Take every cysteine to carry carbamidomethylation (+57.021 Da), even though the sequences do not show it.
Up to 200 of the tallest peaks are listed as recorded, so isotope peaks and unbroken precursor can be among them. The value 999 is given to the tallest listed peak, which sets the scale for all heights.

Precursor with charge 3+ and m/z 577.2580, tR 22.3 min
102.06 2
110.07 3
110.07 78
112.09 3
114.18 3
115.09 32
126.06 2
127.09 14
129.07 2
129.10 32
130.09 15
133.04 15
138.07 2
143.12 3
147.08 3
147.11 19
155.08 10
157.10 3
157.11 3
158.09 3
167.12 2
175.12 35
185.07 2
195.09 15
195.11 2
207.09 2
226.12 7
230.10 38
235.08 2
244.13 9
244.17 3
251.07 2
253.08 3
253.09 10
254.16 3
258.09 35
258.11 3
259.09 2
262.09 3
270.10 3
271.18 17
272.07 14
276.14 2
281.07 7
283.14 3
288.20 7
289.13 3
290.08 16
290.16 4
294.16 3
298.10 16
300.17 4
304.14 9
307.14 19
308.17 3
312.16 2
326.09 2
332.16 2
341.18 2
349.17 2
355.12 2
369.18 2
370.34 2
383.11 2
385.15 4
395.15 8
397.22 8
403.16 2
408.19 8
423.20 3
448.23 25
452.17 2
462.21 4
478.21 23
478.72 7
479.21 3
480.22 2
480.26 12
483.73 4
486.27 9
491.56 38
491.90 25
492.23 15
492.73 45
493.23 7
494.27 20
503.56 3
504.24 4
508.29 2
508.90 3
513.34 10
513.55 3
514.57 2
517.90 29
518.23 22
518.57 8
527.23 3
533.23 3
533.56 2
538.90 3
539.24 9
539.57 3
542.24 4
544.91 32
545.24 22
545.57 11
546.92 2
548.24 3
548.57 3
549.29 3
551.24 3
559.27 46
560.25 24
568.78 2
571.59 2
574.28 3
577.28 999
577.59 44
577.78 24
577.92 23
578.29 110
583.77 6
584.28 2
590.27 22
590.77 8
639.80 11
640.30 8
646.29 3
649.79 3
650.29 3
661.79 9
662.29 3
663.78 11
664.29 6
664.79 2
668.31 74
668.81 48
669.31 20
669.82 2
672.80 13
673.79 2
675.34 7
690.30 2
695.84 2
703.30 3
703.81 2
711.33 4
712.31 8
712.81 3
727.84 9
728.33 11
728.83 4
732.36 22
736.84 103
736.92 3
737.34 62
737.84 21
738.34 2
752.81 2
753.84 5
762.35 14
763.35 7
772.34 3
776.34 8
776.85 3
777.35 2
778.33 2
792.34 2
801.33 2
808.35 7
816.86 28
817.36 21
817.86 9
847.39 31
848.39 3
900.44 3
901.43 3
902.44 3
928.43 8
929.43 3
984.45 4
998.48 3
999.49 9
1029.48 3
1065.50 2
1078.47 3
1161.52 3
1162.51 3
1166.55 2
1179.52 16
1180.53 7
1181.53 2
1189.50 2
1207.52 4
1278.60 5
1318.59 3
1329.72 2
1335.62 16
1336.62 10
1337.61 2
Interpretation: PCHGVTCRPQETCK 0.99
Chemical formula: C68H112N24O23S3; Theoretical neutral mass: 1728.7494 Da; Explained intensity: 35%; Protein match: IgGFc-binding protein (FCGBP, Q9Y6R7)
Annotated peaks:
102.06	E immonium
110.07	H immonium
112.09	R-NH3 immonium
129.10	y1-H2O
130.09	y1-NH3
133.04	C(cam) immonium
147.11	y1
157.10	internal-GV
195.09	internal-HG
226.12	internal-PQ
230.10	a2
254.16	internal-RP
258.09	b2
258.11	internal-QE
259.09	b2 iso1
262.09	internal-TC
270.10	internal-CH-CO
289.13	y2-H2O
294.16	internal-HGV
298.10	internal-CH
307.14	y2
355.12	internal-CHG
395.15	b3
408.19	y3
452.17	b4
491.56	y12^3
491.90	y12^3 iso1
492.23	y12^3 iso2
533.23	b5-H2O
544.91	y13^3
545.24	y13^3 iso1
545.57	y13^3 iso2
551.24	b5
571.59	p-NH3^3
590.27	y9^2
590.77	y9^2 iso1
639.80	y10^2
640.30	y10^2 iso1
661.79	b11^2
662.29	b11^2 iso1
668.31	y11^2
668.81	y11^2 iso1
669.31	y11^2 iso2
669.82	y11^2 iso3
703.30	b12-H2O^2
703.81	b12-H2O^2 iso1
712.31	b12^2
712.81	b12^2 iso1
727.84	y12-H2O^2
728.33	y12-NH3^2
728.83	y12-NH3^2 iso1
736.84	y12^2
737.34	y12^2 iso1
737.84	y12^2 iso2
738.34	y12^2 iso3
762.35	y6
763.35	y6 iso1
808.35	y13-NH3^2
816.86	y13^2
817.36	y13^2 iso1
817.86	y13^2 iso2
900.44	y7-H2O
1078.47	y8
1161.52	y9-H2O
1162.51	y9-NH3
1179.52	y9
1180.53	y9 iso1
1181.53	y9 iso2
1278.60	y10
1318.59	y11-NH3
1335.62	y11
1336.62	y11 iso1
1337.61	y11 iso2

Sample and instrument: Origin (species): Homo sapiens. Sample conditions: material: stimulated saliva; extract: LysC and trypsin digest; method: nano-LC C18 reversed phase, Q Exactive HF, top12 DDA HCD. Fragmentation: HCD.